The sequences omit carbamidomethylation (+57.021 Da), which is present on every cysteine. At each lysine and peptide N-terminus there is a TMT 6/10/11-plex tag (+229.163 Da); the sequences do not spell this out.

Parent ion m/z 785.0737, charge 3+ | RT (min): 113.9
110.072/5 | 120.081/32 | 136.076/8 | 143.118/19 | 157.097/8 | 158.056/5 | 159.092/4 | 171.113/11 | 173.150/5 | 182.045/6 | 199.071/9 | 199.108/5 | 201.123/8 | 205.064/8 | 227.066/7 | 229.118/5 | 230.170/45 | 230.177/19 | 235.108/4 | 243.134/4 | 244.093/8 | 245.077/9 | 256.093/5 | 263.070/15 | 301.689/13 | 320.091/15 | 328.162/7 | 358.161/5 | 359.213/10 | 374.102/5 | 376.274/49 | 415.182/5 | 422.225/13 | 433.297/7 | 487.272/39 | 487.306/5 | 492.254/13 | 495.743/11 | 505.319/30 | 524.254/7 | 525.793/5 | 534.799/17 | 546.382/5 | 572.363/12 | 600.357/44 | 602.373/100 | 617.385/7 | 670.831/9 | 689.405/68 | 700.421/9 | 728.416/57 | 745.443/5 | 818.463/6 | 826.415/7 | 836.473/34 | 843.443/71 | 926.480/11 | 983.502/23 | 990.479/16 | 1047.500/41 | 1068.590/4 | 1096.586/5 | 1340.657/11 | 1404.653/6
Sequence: EQLQDM(ox)GLEDLFSPEK
Confidence in the match: firm, 99%
Mods: oxidation on M6 | Formula: C97[13C]8H167N21[15N]2O35S | Calculated monoisotopic mass: 2352.1925 Da | Error: +2.9 ppm | Bond coverage: 13 of 15 | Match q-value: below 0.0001 | Taxon: Bos taurus
Peak annotations: 376.274 = y1, 505.319 = y2, 602.373 = y3, 301.689 = y3++, 689.405 = y4, 836.473 = y5, 359.213 = b1, 487.272 = b2, 600.357 = b3, 728.416 = b4, 843.443 = b5, 990.479 = b6, 1047.500 = b7, 1404.653 = b10, 487.306 = y2-H2O, 818.463 = y5-H2O, 826.415 = b5-NH3, 926.480 = b6-CH4SO, 983.502 = b7-CH4SO, 1096.586 = b8-CH4SO, 1340.657 = b10-CH4SO, 572.363 = a3, 700.421 = a4, 143.118 = int(GL-CO), 171.113 = int(GL), 201.123 = int(DL-CO), 205.064 = int(M(ox)G), 227.066 = int(ED-H2O), 229.118 = int(DL), 235.108 = int(FS), 243.134 = int(LE), 244.093 = int(QD), 245.077 = int(ED), 263.070 = int(DM(ox)), 320.091 = int(DM(ox)G), 358.161 = int(LED), 415.182 = int(GLED), 120.081 = immonium F, 230.170 = intact tag

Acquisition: The sample was obtained from Homo sapiens. Sample details: run type: fraction series; material: cells; fraction: 3. Digestion was done with trypsin. MS2 spectra: HCD, acquired on Q Exactive HF.